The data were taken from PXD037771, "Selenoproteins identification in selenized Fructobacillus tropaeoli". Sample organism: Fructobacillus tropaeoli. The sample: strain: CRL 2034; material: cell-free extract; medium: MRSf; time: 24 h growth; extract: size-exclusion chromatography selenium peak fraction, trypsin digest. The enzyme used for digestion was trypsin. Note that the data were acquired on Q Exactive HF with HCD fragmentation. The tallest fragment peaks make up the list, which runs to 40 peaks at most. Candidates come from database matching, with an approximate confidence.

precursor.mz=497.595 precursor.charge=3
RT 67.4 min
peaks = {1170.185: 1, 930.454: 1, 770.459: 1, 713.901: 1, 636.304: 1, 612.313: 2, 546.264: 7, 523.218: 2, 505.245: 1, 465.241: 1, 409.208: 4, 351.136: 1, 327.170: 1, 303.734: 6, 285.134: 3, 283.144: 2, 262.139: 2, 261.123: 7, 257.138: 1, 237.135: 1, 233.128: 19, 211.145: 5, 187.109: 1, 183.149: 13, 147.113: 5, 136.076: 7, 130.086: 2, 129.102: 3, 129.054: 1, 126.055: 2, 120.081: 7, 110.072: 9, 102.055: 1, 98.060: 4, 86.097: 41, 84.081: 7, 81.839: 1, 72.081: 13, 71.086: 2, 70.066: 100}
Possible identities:
#1 LPPYFDLVHFDK, 90%
Modifications: none | Formula: C74H103N15O18 | Calculated mass: 1489.7606 Da | Intensity explained: 90% | Bonds covered: 5 of 11 | Neutral mass: 1489.763 Da
Assigned peaks: 147.11 y1, 262.14 y2, 409.21 y3, 546.26 y4, 211.15 b2, 129.10 y1-H2O, 130.09 y1-NH3, 183.15 a2, 233.13 int. PY-CO, 237.14 int. VH, 257.14 int. HF-CO, 261.12 int. PY, 285.13 int. HF, 505.25 int. PPYF, 523.22 int. PYFD, 636.30 int. PYFDL, 70.07 Imm-P, 72.08 Imm-V, 84.08 Imm-K-NH3, 86.10 Imm-L/I, 110.07 Imm-H, 120.08 Imm-F, 136.08 Imm-Y